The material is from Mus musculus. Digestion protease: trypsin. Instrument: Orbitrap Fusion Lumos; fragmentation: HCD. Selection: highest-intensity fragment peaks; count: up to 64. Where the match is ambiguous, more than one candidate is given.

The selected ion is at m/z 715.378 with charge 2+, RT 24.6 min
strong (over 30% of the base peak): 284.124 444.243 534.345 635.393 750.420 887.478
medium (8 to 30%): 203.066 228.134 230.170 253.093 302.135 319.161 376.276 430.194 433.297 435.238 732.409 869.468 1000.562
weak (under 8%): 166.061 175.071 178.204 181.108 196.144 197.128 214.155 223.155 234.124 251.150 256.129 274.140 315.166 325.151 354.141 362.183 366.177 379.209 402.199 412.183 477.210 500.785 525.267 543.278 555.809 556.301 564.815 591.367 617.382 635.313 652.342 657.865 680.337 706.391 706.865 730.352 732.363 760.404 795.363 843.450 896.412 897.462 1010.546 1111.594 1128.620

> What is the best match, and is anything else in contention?
#1 DSVQIHDTTGK[TMT6plex], almost certain, 99%

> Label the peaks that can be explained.
| m/z | ion |
|---|---|
| 175.071 | a2 |
| 203.066 | b2 |
| 223.155 | int(IH-CO) |
| 228.134 | int(VQ) |
| 230.170 | whole tag |
| 251.150 | int(IH) |
| 253.093 | int(HD) |
| 274.140 | a3 |
| 284.124 | b3-H2O |
| 302.135 | b3 |
| 315.166 | int(SVQ) |
| 354.141 | int(HDT) |
| 366.177 | int(IHD) |
| 376.276 | y1 |
| 379.209 | int(QIH) |
| 402.199 | a4 |
| 412.183 | b4-H2O |
| 430.194 | b4 |
| 433.297 | y2 |
| 435.238 | y6-H2O(2+) |
| 444.243 | y6(2+) |
| 500.785 | y7(2+) |
| 525.267 | b5-H2O |
| 534.345 | y3 |
| 543.278 | b5 |
| 555.809 | y8-H2O(2+) |
| 556.301 | y8-NH3(2+) |
| 564.815 | y8(2+) |
| 617.382 | y4-H2O |
| 635.393 | y4 |
| 652.342 | a6 |
| 657.865 | y10(2+) |
| 680.337 | b6 |
| 706.865 | precursor-NH3(2+) |
| 732.409 | y5-H2O |
| 750.420 | y5 |
| 795.363 | b7 |
| 869.468 | y6-H2O |
| 887.478 | y6 |
| 896.412 | b8 |
| 1000.562 | y7 |
| 1111.594 | y8-NH3 |
| 1128.620 | y8 |